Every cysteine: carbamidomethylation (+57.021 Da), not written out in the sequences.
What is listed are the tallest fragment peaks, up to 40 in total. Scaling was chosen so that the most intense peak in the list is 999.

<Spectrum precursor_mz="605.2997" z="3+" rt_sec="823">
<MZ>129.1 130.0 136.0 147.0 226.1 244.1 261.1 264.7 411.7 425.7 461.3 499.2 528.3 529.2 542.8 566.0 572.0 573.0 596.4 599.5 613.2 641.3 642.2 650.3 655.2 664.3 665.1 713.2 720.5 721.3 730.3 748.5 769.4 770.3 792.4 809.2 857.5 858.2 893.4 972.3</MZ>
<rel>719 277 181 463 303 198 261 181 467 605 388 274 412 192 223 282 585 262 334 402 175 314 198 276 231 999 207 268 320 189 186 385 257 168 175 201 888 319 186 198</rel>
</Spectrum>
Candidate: TENRPDHAYNELLNK (confidence 99%)
PTMs: none | Formula: C77H120N24O27 | Share of listed intensity explained: 39% | Bonds covered: 8 of 14 | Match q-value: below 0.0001 | Source protein: Symplekin (Sym, Q8MSU4) | Protein positions: 628-642 | Measured neutral mass: 1812.877 Da | Stretches of unproven order: T1-E2, N3-D6, N10-E11
Peak assignments: 129.1 = y1-H2O | 136.0 = imm(Y) | 147.0 = y1 | 244.1 = y2-NH3 or y4 2+ | 261.1 = y2 | 425.7 = b7 2+ | 461.3 = b8 2+ | 542.8 = b9 2+ | 655.2 = b11-H2O 2+ | 664.3 = b11 2+ | 713.2 = b6 | 730.3 = y6 | 792.4 = y13 2+ | 893.4 = y7

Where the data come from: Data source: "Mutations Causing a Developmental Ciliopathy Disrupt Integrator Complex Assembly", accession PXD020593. Organisms in this study: Drosophila melanogaster and Homo sapiens. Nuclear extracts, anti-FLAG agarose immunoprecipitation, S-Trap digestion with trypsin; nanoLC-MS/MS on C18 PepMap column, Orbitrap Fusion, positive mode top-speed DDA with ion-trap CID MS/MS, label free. Sample conditions: strain: S2. Proteins were digested with trypsin. MS/MS acquired on Orbitrap Fusion. Low-resolution MS/MS; allow 0.5 m/z on fragment masses.